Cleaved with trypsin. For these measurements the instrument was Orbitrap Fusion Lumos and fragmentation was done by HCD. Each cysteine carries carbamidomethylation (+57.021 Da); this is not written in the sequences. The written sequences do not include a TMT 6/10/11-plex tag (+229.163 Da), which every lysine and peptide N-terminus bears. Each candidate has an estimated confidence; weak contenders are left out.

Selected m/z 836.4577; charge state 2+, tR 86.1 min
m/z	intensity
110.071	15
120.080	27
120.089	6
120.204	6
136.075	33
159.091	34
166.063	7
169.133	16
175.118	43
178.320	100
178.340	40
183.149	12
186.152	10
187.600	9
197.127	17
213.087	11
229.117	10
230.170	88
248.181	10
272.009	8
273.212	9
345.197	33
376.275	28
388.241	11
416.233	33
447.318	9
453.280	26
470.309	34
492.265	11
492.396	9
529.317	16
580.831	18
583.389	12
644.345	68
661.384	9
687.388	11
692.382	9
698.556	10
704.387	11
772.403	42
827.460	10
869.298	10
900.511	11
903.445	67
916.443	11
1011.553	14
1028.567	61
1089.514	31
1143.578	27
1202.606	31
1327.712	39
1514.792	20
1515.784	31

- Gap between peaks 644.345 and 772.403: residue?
  The two peaks differ by 128.058; this matches glutamine (Q), residue mass 128.059.

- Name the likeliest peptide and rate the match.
  DAIDQMWLPVVR
ID confidence: 0.99

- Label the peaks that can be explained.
  175.12: y1; 470.31: y4; 583.39: y5; 900.51: y7; 1028.57: y8; 1327.71: y11; 345.20: b1; 416.23: b2; 529.32: b3; 644.35: b4; 772.40: b5; 903.45: b6; 1089.51: b7; 1202.61: b8; 453.28: y4-NH3; 1011.55: y8-NH3; 388.24: a2; 827.46: p-H2O 2+; 169.13: internal PV-CO; 197.13: internal PV; 229.12: internal ID; 159.09: imm W; 230.17: cleaved tag

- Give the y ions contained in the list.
  y1, y4, y5, y7, y8 and y11.

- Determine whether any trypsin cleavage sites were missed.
  Count: 0.

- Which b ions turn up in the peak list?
  b1, b2, b3, b4, b5, b6, b7 and b8.